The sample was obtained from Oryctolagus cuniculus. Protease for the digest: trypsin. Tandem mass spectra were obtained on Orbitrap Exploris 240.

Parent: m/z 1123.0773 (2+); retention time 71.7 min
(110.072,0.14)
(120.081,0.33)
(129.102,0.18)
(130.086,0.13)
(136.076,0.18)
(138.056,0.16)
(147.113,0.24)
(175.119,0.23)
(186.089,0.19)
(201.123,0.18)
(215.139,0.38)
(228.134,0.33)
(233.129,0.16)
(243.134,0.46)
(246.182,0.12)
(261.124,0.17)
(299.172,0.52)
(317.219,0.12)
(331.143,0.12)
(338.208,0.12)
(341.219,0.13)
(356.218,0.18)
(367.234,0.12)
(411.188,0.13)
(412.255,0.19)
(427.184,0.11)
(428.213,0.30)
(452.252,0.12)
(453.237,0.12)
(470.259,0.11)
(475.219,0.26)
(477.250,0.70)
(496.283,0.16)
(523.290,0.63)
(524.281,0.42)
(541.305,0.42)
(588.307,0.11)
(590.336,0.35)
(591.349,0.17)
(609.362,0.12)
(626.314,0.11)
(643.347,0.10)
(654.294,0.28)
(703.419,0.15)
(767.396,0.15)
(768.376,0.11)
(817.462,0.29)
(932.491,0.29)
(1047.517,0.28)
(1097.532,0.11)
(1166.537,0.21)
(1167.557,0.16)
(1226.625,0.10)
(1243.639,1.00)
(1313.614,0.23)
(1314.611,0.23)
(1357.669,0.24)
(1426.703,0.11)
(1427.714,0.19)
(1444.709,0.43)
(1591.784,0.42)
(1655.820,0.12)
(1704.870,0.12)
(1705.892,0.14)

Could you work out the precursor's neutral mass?
It comes to 2244.140 Da, via (m/z − 1.00728) × 2.

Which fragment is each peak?
1243.639: y11
477.250: y4
523.290: b5-18
299.172: int(LNA)
243.134: b2
1444.709: y13
1591.784: y14
524.281: b5-17
541.305: b5
215.139: a2
590.336: y5
228.134: int(LN)
120.081: F immonium
817.462: y7
932.491: y8
1047.517: y9
1357.669: y12
147.113: y1
1427.714: y13-18 isotope
186.089: int(NA)
412.255: int(LLNA)
129.102: y1-18
356.218: b3
703.419: y6
341.219: int(LLN)
130.086: y1-17
331.143: int(C[Carbamidomethyl]AV)
452.252: b4-18
1704.870: y15
453.237: b4-17
317.219: y3
1655.820: b15
246.182: y2
338.208: b3-18
1426.703: y13-18
427.184: int(PVDD)
470.259: b4
1226.625: y11-17

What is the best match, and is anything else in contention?
ELLNALFSNPVDDNLIC[Carbamidomethyl]AVK (confidence 99%)